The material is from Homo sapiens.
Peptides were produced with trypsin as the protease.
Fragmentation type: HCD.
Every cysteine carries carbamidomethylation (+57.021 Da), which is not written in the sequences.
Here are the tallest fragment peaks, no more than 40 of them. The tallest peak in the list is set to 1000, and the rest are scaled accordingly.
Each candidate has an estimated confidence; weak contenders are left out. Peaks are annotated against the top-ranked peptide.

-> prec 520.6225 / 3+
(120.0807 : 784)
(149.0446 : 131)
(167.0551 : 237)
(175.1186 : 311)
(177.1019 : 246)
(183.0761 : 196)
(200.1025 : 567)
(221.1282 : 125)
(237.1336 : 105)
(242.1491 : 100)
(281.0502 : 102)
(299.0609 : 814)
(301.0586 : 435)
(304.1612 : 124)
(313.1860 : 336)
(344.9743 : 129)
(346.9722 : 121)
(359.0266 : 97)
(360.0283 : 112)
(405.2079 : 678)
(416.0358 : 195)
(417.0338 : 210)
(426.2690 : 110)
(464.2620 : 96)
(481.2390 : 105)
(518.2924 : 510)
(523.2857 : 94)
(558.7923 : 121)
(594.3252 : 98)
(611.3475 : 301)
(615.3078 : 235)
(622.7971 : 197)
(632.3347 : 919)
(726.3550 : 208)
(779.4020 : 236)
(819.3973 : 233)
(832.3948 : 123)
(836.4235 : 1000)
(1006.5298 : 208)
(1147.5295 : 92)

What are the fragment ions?
175.12 = y1 +R; 304.16 = y2 +E; 405.21 = y3 +T; 518.29 = y4 +L; 632.33 = y5 +N; 779.40 = y6 +F; 836.42 = y7 +G; 1006.53 = y9 +GL; 200.10 = b2 +AQ; 313.19 = b3 +L; 426.27 = b4 +L; 611.35 = b6 +QG; 615.31 = y5-NH3; 819.40 = y7-NH3; 558.79 = y10-H2O²⁺; 183.08 = b2-NH3; 594.33 = b6-NH3; 242.15 = internal QL; 120.08 = imm(F)

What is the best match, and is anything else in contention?
AQLLQGLGFNLTER
How sure: 99%

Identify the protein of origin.
Corticosteroid-binding globulin (SERPINA6, P08185), residues 87 to 100.

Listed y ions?
y1, y2, y3, y4, y5, y6, y7 and y9.